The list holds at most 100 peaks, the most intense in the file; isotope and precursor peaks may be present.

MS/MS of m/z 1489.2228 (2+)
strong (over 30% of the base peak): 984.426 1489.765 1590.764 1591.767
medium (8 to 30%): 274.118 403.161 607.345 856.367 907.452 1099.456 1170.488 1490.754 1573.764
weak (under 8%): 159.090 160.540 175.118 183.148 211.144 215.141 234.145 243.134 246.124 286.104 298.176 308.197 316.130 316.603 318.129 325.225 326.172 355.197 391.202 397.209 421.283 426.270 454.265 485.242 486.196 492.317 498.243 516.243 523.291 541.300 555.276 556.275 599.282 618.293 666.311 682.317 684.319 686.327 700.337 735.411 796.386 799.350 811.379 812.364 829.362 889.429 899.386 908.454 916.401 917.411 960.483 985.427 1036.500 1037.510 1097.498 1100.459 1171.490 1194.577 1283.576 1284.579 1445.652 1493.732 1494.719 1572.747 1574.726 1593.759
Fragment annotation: y2 at 234.145, y3 at 397.209, y5 at 555.276, y6 at 684.319, y7 at 799.350, y8 at 856.367, y10 at 984.426, y11 at 1099.456, y12 at 1170.488, y13 at 1283.576, y16 at 1590.764, b2 at 274.118, b3 at 403.161, b4 at 516.243, y6-18 at 666.311, y16-18 at 1572.747, b5-18 at 599.282, b6-18 at 700.337, b8-18 at 916.401, a2 at 246.124, PI-28 internal at 183.148, PI internal at 211.144, LT internal at 215.141, EL internal at 243.134, SPI internal at 298.176, PPL internal at 308.197, WE internal at 316.130, TES internal at 318.129, PISG internal at 355.197, PPLL internal at 421.283, PISGV internal at 454.265, PPLLA internal at 492.317, PPLLAD internal at 607.345, immonium W at 159.090, y5 iso1 at 556.275, b8-18 iso1 at 917.411, y10 iso1 at 985.427, y11 iso1 at 1100.459, y12 iso1 at 1171.490, y13 iso1 at 1284.579, y16-18 iso1 at 1573.764, y16 iso1 at 1591.767
Top hit: SWELTTESPISGVPPLLADGAGDEGTYSK (high, 99%)
Modifications: none
Formula: C131H201N31O48
Calculated mass: 2976.4240 Da
Explained intensity: 68%
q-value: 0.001
Measured neutral mass: 2976.431 Da
Stretches of unproven order: S1-W2, T5-V13, P14-L16, G20-A21, G25-T26, S28-K29

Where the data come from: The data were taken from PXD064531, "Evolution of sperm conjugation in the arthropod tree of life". The sample: organism: Cuerna striata; material: spermatostyles (pooled from several males); extract: SDS-PAGE gel slice, in-gel tryptic digest; fraction: gel slice 3. Cleaved with trypsin. Instrument of acquisition: Orbitrap Fusion Lumos.